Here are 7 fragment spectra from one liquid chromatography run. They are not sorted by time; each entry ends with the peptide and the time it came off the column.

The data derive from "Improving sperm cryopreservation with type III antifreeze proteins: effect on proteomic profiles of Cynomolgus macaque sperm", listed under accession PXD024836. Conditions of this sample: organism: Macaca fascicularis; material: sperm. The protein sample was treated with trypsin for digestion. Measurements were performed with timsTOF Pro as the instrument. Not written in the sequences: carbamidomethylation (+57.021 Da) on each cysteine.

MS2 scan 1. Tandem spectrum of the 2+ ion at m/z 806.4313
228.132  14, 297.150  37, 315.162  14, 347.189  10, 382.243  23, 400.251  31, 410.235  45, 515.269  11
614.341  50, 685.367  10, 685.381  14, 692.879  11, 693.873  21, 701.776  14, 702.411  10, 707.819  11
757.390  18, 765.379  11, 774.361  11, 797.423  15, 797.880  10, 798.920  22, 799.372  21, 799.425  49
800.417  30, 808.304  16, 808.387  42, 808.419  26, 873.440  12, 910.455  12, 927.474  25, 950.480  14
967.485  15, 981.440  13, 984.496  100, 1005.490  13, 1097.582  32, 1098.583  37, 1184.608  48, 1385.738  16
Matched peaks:
| m/z | ion |
|---|---|
| 228.132 | b2 |
| 297.150 | b3-H2O |
| 315.162 | b3 |
| 347.189 | y3 |
| 410.235 | b4-H2O |
| 515.269 | b5 |
| 614.341 | y6 |
| 685.381 | b7 |
| 692.879 | y14++ |
| 797.423 | prec-H2O++ |
| 799.425 | y8 |
| 910.455 | y9-NH3 |
| 927.474 | y9 |
| 967.485 | y10-NH3 |
| 984.496 | y10 |
| 1097.582 | y11 |
| 1098.583 | y11 isotope |
| 1184.608 | y12 |
Possible identities:
#1 VQSISLGQGQGPIAEK (confident, 99%)
tR = 28.1 min

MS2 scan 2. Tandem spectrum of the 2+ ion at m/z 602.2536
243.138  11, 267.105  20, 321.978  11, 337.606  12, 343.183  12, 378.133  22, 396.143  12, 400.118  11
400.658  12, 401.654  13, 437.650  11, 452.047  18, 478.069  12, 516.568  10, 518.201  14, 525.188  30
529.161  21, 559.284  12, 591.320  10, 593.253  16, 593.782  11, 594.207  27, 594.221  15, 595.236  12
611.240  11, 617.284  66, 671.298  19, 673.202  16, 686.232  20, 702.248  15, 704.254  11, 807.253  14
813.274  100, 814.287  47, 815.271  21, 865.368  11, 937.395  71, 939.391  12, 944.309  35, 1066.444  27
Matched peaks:
| m/z | ion |
|---|---|
| 267.105 | b2 |
| 378.133 | b3-H2O |
| 396.143 | b3 |
| 525.188 | b4 |
| 593.253 | prec-H2O++ |
| 813.274 | b6 |
| 937.395 | y7 |
| 944.309 | b7 |
| 1066.444 | y8 |
Possible identities:
#1 HEEECQMLK (confident, 99%)
tR = 5.9 min

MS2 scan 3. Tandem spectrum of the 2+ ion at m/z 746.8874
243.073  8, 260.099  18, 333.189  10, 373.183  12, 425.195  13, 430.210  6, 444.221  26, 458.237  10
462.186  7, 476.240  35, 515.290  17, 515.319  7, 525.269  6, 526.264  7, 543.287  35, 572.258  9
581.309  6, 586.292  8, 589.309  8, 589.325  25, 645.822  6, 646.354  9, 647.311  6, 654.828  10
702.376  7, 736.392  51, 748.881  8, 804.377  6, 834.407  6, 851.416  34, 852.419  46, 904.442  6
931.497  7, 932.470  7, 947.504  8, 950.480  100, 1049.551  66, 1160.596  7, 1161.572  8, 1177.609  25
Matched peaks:
| m/z | ion |
|---|---|
| 373.183 | internal LMQ |
| 444.221 | b4 |
| 458.237 | internal MQVV |
| 476.240 | y4 |
| 526.264 | b5-NH3 |
| 543.287 | b5 |
| 589.309 | y10++ |
| 589.325 | y5 |
| 645.822 | y11-H2O++ |
| 654.828 | y11++ |
| 736.392 | y6 |
| 851.416 | y7 |
| 904.442 | b8 |
| 932.470 | y8-H2O |
| 950.480 | y8 |
| 1049.551 | y9 |
| 1160.596 | y10-NH3 |
| 1177.609 | y10 |
Possible identities:
#1 ALMQVVDFLSQNK (confident, 99%)
tR = 64.7 min

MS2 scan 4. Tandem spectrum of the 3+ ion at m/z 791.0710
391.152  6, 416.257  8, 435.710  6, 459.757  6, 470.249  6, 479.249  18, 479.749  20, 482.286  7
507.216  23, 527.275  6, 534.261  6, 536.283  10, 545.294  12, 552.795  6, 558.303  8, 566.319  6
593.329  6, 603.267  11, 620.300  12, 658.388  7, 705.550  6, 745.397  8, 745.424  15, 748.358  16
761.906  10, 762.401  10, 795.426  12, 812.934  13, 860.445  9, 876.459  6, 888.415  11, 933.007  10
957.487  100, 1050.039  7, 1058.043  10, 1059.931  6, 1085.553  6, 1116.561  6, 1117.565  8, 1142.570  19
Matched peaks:
| m/z | ion |
|---|---|
| 416.257 | y3 |
| 470.249 | y8-H2O++ |
| 479.249 | y8++ |
| 479.749 | y8++ isotope |
| 507.216 | b5 |
| 545.294 | y4 |
| 603.267 | b6-NH3 |
| 620.300 | b6 |
| 658.388 | y5 |
| 745.424 | y6 |
| 748.358 | b7 |
| 761.906 | y14++ |
| 762.401 | y14++ isotope |
| 860.445 | y7 |
| 876.459 | y16++ |
| 888.415 | b9-H2O |
| 933.007 | y17++ |
| 957.487 | y8 |
| 1050.039 | y19++ |
| 1085.553 | y9 |
| 1116.561 | b11 |
| 1117.565 | b11 isotope |
| 1142.570 | y10 |
Possible identities:
#1 GNTYALQTGPLLGQPDSLELQR (confident, 99%)
tR = 58.1 min

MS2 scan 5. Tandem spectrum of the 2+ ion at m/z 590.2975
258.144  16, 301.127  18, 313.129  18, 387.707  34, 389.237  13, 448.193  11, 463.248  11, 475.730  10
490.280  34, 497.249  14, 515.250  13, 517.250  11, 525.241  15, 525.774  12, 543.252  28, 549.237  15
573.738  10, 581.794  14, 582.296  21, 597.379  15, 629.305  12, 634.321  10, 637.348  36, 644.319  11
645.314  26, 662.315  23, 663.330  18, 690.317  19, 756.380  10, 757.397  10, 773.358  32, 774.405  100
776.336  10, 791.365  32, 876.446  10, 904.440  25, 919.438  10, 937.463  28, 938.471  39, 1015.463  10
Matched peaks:
| m/z | ion |
|---|---|
| 258.144 | y2-H2O |
| 301.127 | internal YH |
| 387.707 | y6++ |
| 389.237 | y3 |
| 448.193 | internal YHF |
| 490.280 | y4 |
| 517.250 | b8++ |
| 525.241 | b4-H2O |
| 525.774 | y8++ |
| 543.252 | b4 |
| 549.237 | internal YHFT |
| 581.794 | prec-NH3++ |
| 637.348 | y5 |
| 690.317 | b5 |
| 773.358 | b6-H2O |
| 774.405 | y6 |
| 791.365 | b6 |
| 876.446 | a7 |
| 904.440 | b7 |
| 937.463 | y7 |
| 1015.463 | b8-H2O |
Possible identities:
#1 EIYHFTLEK (confident, 99%)
tR = 26.4 min

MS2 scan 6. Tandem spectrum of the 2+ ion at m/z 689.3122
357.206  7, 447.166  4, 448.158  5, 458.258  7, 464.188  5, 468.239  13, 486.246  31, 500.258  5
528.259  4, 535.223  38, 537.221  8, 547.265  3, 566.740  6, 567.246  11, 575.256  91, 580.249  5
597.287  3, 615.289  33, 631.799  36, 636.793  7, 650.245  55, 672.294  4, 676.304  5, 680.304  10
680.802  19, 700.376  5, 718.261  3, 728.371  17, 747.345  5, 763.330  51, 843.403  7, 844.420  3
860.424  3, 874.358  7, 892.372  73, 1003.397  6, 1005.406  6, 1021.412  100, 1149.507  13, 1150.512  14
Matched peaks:
| m/z | ion |
|---|---|
| 357.206 | b3 |
| 458.258 | a4 |
| 464.188 | y3 |
| 468.239 | b4-H2O |
| 486.246 | b4 |
| 535.223 | y4 |
| 566.740 | y9-NH3++ |
| 575.256 | y9++ |
| 615.289 | b5 |
| 631.799 | y10++ |
| 650.245 | y5 |
| 680.304 | prec-H2O++ |
| 680.802 | prec-NH3++ |
| 700.376 | a6 |
| 728.371 | b6 |
| 763.330 | y6 |
| 843.403 | b7 |
| 874.358 | y7-H2O |
| 892.372 | y7 |
| 1003.397 | y8-H2O |
| 1021.412 | y8 |
| 1149.507 | y9 |
| 1150.512 | y9 isotope |
Possible identities:
#1 DLKEELDACER (confident, 99%)
tR = 19.3 min

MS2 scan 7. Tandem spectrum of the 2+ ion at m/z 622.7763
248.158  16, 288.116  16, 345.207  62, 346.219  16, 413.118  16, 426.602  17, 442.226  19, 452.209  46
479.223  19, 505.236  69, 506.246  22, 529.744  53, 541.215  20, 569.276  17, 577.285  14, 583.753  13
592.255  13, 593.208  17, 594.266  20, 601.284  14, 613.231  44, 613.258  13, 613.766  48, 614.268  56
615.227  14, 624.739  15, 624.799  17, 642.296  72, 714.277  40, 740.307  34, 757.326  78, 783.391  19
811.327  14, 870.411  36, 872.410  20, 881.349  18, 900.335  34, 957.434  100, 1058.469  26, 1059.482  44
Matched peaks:
| m/z | ion |
|---|---|
| 248.158 | y2 |
| 288.116 | b3 |
| 345.207 | y3 |
| 413.118 | internal DHC |
| 479.223 | y8++ |
| 505.236 | y4 |
| 529.744 | y9++ |
| 594.266 | y10++ |
| 613.766 | prec-H2O++ |
| 614.268 | prec-NH3++ |
| 642.296 | y5 |
| 740.307 | b7 |
| 757.326 | y6 |
| 870.411 | y7 |
| 900.335 | b8 |
| 957.434 | y8 |
| 1058.469 | y9 |
Possible identities:
#1 GETSLDHCPTK (confident, 99%)
tR = 5.3 min